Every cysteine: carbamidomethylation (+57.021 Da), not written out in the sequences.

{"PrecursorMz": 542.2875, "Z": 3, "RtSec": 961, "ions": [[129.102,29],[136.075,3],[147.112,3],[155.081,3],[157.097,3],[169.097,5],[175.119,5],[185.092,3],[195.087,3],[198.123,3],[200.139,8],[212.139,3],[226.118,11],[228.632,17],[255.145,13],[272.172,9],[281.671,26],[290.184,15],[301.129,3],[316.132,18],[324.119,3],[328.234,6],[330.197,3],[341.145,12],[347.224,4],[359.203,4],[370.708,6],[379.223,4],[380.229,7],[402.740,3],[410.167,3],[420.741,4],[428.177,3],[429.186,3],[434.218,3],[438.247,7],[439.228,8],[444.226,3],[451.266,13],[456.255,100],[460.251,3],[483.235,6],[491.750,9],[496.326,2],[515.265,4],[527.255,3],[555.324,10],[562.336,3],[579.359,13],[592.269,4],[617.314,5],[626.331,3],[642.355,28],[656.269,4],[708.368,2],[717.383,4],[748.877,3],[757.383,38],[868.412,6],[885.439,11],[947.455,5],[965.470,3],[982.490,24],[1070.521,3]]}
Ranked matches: {"KAKPAM(ox)PQDSVPSPR": 0.99}
PTMs: oxidation on M6
Calculated monoisotopic mass: 1623.8403 Da
Error: +0.2 ppm
Backbone bonds with an ion: 13 of 14
From protein: ATP-citrate synthase (ACLY, P53396)
Organism: Homo sapiens
Observed mass: 1623.841 Da
Annotated peaks: y1 (175.12), y2 (272.17), y3 (359.20), y4 (456.26), y4++ (228.63), y5 (555.32), y6 (642.36), y7 (757.38), y8 (885.44), y9 (982.49), y9++ (491.75), y14++ (748.88), b2 (200.14), b3 (328.23), b5 (496.33), b7++ (370.71), b10 (1070.52), y2-NH3 (255.15), y4-H2O (438.25), y4-NH3 (439.23), y8-NH3 (868.41), y8-H2O++ (434.22), y9-NH3++ (483.24), y11-NH3++ (592.27), b6-CH4SO (579.36), b6-NH3 (626.33), b10-NH3++ (527.26), int(PS-CO) (157.10), int(PA) (169.10), int(PS) (185.09), int(PQ-CO) (198.12), int(PQ) (226.12), int(PAM(ox)) (316.13), int(PQD) (341.15), int(PQDS) (428.18), int(KPAM(ox)) (444.23), int(PAM(ox)PQD) (656.27)

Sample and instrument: Species of origin: Homo sapiens. Recorded for this sample: clinical group: histologically normal; time: fetal; material: testis; extract: basic reversed-phase peptide fractionation; method: basic reversed-phase fractionation, LTQ Orbitrap Elite; fraction: 27. The digesting enzyme was trypsin. Frag. method: HCD.